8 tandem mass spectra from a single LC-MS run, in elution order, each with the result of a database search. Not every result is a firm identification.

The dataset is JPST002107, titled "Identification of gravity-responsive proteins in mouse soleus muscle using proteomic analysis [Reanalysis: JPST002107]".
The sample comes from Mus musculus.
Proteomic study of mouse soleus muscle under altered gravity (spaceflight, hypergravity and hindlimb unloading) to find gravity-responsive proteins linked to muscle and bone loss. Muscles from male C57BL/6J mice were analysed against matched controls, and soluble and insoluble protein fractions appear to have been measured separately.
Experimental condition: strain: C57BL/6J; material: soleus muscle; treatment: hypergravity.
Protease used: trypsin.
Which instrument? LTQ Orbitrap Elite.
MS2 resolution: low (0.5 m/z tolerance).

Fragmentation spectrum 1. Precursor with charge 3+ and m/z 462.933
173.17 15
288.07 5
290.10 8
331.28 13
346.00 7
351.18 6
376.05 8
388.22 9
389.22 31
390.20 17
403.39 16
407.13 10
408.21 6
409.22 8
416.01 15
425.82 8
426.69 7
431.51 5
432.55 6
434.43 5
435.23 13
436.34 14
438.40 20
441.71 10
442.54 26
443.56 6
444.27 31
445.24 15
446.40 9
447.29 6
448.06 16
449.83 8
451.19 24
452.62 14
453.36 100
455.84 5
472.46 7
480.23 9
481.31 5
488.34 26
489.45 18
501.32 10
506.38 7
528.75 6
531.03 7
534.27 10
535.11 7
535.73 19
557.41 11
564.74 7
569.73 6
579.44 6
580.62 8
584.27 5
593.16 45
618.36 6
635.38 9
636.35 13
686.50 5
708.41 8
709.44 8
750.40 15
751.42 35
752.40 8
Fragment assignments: 444.27 [y4]; 416.01 [b6^2]; 331.28 [y3]; 557.41 [y5]; 501.32 [y8^2]; 472.46 [b7^2]; 528.75 [b8^2]; 351.18 [b5^2]; 686.50 [y6]
Suggested sequence: KKEE(cam)EELIALK - 0.10; else KK(cam)EEEELIALK - 0.10; else K(cam)KEEEELIALK - 0.05; else KKEEE(cam)ELIALK - 0.05
Precursor neutral mass: 1385.777 Da

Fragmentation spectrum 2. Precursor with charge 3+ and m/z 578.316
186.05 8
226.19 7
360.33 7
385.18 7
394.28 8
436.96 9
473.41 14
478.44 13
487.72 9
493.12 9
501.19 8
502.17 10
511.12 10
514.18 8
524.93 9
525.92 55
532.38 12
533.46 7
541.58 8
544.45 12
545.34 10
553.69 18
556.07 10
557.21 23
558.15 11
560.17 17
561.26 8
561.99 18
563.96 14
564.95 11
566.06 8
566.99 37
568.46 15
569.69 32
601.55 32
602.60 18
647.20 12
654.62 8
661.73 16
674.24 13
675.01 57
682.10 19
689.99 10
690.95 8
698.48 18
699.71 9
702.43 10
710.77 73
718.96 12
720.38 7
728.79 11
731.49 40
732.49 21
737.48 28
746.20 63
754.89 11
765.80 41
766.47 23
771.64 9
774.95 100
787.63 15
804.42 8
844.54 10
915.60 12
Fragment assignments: 710.77 [y11^2]; 675.01 [y10^2]; 731.49 [y5]; 601.55 [y9^2]; 732.49 [y5 iso1]; 473.41 [y3]; 532.38 [b5]; 502.17 [b9^2]; 844.54 [y6]; 186.05 [b2]; 385.18 [b4]; 360.33 [y2]
Suggested sequence: GKQAFTQQIEELK(cam)R - 0.70
Precursor neutral mass: 1731.926 Da

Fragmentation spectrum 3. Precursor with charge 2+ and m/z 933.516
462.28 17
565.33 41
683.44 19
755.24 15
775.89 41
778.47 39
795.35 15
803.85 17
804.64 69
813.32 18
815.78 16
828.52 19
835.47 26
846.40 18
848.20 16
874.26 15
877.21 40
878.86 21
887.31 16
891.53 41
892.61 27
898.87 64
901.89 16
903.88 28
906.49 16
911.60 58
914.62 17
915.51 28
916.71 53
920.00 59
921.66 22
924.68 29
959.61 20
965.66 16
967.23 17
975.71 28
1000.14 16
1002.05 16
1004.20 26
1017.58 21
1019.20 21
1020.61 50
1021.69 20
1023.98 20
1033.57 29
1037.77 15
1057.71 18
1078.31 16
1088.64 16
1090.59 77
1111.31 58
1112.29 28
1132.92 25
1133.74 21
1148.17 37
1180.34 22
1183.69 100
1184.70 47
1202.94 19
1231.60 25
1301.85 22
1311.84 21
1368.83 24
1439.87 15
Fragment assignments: 1183.69 [y9]; 1020.61 [y8]; 1184.70 [y9 iso1]; 565.33 [y4]; 891.53 [y7]; 877.21 [y13^2]; 778.47 [y6]; 924.68 [parent-H2O^2]; 975.71 [b7]; 892.61 [y7 iso1]; 1301.85 [b10]; 1311.84 [y10]; 1021.69 [y8 iso1]; 828.52 [b6-H2O]; 683.44 [b5]; 1088.64 [b8]; 1439.87 [y11]
Suggested sequence: LK(cam)QQKYEINVLYNR - 0.35; else LKQQK(cam)YEINVLYNR - 0.20; else (cam)-LKQQKYEINVLYNR - 0.05
Precursor neutral mass: 1865.017 Da

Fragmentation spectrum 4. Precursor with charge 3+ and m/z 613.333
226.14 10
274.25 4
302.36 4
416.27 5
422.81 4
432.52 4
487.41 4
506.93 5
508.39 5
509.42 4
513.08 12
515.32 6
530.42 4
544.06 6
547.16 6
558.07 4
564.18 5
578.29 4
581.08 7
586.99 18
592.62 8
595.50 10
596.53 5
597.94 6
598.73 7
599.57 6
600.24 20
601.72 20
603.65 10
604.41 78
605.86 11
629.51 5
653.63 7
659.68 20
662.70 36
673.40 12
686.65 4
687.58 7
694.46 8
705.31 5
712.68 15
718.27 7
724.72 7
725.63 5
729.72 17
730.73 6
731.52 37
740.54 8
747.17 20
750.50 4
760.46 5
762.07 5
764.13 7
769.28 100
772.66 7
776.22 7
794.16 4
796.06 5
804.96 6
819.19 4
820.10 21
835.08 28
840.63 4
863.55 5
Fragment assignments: none
Suggested sequence: no reliable match
Precursor neutral mass: 1836.977 Da

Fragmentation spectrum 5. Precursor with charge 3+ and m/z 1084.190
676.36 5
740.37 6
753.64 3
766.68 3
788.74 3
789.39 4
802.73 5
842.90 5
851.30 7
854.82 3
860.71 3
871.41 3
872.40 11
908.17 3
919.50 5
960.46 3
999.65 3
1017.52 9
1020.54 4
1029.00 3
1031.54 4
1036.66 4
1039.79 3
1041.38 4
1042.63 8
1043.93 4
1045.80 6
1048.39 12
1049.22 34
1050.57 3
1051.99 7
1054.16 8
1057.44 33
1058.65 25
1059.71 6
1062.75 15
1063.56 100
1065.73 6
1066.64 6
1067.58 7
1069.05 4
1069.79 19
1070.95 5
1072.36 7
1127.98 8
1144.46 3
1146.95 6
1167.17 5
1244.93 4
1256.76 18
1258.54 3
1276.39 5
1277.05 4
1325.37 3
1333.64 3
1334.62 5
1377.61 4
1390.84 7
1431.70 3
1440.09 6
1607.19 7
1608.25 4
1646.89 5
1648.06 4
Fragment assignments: none
Suggested sequence: none found
Precursor neutral mass: 3249.548 Da

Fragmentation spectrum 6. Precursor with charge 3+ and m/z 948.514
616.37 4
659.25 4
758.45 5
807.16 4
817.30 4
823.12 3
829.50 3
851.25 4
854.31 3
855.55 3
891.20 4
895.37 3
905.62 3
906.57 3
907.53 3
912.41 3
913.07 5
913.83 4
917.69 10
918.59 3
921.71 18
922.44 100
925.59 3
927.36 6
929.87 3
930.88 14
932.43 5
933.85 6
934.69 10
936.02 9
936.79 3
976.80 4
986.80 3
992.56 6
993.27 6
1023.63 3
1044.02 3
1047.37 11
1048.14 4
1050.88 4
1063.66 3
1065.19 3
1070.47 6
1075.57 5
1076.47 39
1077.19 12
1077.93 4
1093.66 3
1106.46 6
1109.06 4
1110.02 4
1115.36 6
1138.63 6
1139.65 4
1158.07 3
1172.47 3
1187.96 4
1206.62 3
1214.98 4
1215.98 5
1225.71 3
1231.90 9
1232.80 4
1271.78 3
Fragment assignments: 934.69 [b18^2]; 1231.90 [y12]; 936.02 [y18^2]; 758.45 [y7]; 1232.80 [y12 iso1]; 659.25 [y6]; 1271.78 [b12]; 829.50 [y8]; 1063.66 [y10]
Suggested sequence: LTVTSLQETGLKVNQPASFAVQLN(deam)GAR - 0.85; else LTVTSLQETGLKVNQPASFAVQ(deam)LNGAR - 0.10
Precursor neutral mass: 2842.520 Da
Residues the ladder does not order: L1-T9, G10-K12, V13-Q15, P16-A17, Q22-R27

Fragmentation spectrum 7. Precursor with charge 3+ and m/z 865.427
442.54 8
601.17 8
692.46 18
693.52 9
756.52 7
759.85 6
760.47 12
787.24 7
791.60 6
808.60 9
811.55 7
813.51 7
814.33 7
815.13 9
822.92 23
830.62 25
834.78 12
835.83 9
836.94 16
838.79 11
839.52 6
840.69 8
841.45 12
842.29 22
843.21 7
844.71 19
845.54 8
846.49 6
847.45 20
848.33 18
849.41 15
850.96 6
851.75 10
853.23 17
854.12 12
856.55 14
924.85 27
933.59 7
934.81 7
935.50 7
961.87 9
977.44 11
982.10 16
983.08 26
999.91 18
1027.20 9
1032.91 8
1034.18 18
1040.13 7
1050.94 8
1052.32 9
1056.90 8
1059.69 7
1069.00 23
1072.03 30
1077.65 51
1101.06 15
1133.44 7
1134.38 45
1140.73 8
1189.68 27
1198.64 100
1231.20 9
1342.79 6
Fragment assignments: 924.85 [y15^2]; 982.10 [y16^2]; 1133.44 [y18^2]; 756.52 [y6]; 933.59 [a8]; 1342.79 [y11]
Suggested sequence: AKELW(kyn)DTLYQLETDKFEFGEK - 0.40
Precursor neutral mass: 2593.259 Da

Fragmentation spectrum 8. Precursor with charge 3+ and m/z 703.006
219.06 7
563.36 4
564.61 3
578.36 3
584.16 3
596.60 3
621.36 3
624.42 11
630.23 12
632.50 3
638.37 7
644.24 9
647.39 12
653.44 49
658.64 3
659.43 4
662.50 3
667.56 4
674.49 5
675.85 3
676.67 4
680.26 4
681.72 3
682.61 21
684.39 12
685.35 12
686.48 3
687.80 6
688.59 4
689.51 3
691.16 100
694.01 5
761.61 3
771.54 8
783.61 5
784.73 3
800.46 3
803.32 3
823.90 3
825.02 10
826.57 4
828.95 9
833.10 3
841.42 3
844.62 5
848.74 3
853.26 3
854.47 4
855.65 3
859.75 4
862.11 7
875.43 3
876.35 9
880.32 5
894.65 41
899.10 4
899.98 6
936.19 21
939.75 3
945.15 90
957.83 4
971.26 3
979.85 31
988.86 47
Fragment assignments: 945.15 [b16^2]; 988.86 [b17^2]; 894.65 [b15^2]; 979.85 [b17-H2O^2 or b17-NH3^2]; 936.19 [b16-H2O^2]; 828.95 [b14^2]; 644.24 [y11^2]; 771.54 [b13^2]; 219.06 [y2]; 680.26 [y6]; 563.36 [b5]
Suggested sequence: YKAISEELDH(cam)ALNDMTSI - 0.15; else YKAISEELD(cam)HALNDMTSI - 0.10
Precursor neutral mass: 2105.996 Da